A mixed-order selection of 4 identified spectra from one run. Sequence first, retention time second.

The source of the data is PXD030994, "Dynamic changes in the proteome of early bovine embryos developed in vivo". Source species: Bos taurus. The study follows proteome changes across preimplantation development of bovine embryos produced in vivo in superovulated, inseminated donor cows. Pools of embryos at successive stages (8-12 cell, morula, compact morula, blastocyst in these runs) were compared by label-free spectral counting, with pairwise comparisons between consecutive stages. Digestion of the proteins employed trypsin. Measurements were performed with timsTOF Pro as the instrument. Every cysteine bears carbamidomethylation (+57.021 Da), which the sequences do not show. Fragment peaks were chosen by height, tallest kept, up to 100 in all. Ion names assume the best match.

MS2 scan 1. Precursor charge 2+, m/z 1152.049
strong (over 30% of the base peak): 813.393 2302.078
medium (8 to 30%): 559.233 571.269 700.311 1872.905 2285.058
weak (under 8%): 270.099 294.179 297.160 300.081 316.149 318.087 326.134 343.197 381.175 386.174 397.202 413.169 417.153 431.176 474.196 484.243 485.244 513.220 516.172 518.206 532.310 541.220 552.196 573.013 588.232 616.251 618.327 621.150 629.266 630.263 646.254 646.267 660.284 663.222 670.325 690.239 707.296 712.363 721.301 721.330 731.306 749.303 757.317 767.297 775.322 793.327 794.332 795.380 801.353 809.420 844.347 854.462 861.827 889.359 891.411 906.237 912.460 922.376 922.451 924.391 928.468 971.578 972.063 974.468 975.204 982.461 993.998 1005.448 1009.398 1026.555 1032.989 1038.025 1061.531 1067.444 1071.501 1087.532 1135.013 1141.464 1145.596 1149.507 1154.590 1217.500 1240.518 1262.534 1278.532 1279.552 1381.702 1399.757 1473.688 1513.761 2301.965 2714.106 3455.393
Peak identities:
300.081: b3-H2O
316.149: int(DSL)
318.087: b3
397.202: y3
413.169: b4-H2O
431.176: b4
484.243: y4
541.220: b5-H2O
559.233: b5
571.269: y5
646.267: b6
700.311: y6
775.322: b7-H2O
793.327: b7
795.380: y7-H2O
813.393: y7
912.460: y8
922.376: b8
928.468: y16-NH3++
1149.507: b10
1154.590: y10
1278.532: b11
1381.702: y12
1473.688: b13-NH3
1872.905: y16
Peptide: DDSLQSFENLELVLESSSYK
Estimated probability: 99%
tR = 95.5 min

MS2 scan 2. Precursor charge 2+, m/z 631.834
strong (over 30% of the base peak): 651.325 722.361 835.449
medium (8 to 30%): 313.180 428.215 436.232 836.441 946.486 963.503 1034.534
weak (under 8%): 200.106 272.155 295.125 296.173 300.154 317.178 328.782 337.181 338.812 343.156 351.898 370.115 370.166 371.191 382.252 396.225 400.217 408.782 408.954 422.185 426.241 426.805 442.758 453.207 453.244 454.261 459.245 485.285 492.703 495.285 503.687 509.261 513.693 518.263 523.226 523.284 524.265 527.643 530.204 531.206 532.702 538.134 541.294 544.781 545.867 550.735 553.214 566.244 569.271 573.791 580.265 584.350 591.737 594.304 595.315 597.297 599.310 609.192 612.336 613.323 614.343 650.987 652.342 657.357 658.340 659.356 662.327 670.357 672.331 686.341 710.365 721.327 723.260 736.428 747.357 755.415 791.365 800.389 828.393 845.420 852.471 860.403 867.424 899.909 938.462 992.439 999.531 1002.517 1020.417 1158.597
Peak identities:
272.155: a3
300.154: b3
400.217: a4
428.215: b4
436.232: y4
509.261: y11-NH3++
523.284: b5-H2O
524.265: b5-NH3
541.294: b5
594.304: y6
612.336: b6
651.325: y7
722.361: y8
835.449: y9
946.486: y10-NH3
963.503: y10
1034.534: y11
Peptide: DIAQLAGSASTTK
Estimated probability: 99%
tR = 36.2 min

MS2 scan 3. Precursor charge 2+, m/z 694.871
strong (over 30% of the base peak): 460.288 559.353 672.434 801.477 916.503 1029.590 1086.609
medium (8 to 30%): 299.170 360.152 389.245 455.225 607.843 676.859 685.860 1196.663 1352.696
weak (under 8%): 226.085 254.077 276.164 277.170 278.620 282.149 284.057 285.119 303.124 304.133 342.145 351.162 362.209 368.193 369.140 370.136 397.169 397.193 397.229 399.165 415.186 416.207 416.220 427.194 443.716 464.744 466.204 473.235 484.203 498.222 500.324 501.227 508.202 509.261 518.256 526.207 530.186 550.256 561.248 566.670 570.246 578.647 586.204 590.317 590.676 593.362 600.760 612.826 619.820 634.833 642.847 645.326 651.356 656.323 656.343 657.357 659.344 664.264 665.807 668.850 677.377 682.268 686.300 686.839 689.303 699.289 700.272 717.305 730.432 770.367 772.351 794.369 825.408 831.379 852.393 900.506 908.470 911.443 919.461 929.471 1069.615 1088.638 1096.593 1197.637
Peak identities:
276.164: y2
285.119: b3-H2O
299.170: int(QGL)
342.145: b4-H2O
360.152: b4
389.245: y3
455.225: b5-H2O
460.288: y4
473.235: b5
559.353: y5
570.246: b6-H2O
607.843: y11++
642.847: y12-NH3++
651.356: y12++
672.434: y6
685.860: parent-H2O++
689.303: a7
699.289: b7-H2O
700.272: b7-NH3
717.305: b7
801.477: y7
911.443: b9-H2O
916.503: y8
929.471: b9
1029.590: y9
1086.609: y10
1196.663: y11-H2O
1197.637: y11-NH3
Peptide: SSQGLDELVAITR
Estimated probability: 99%
tR = 66.9 min

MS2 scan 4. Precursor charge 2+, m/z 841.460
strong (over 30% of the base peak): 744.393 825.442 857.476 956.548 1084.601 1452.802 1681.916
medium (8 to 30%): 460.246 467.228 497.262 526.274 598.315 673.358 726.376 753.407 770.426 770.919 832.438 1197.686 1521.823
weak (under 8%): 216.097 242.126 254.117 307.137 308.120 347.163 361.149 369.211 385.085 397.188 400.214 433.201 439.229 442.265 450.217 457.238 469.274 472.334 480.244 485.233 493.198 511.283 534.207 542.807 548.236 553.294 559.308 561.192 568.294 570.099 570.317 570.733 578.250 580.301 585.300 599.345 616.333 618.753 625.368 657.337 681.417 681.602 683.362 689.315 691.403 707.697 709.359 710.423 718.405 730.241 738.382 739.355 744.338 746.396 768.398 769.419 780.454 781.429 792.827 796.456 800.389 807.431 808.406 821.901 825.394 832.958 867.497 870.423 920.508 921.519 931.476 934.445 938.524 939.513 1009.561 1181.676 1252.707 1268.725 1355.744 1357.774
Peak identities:
347.163: y3
369.211: int(PSAL)
400.214: int(SALQ)
457.238: a6
460.246: y4
467.228: b6-H2O
485.233: b6
542.807: y10++
559.308: y5
570.317: a7
580.301: b7-H2O
598.315: b7
599.345: y11++
673.358: y6
718.405: y14-NH3++
726.376: b8
744.393: y7
770.426: y15++
807.431: b9-H2O
808.406: b9-NH3
825.442: b9
832.958: parent-NH3++
857.476: y8
920.508: b10-H2O
921.519: b10-H2O M+1
938.524: b10
939.513: y9-NH3
956.548: y9
1009.561: b11
1084.601: y10
1197.686: y11
1268.725: y12
1355.744: y13
1452.802: y14
1521.823: y15-H2O
1681.916: parent
Peptide: AASPSALQVLANVLDGR
Estimated probability: 99%
tR = 94.8 min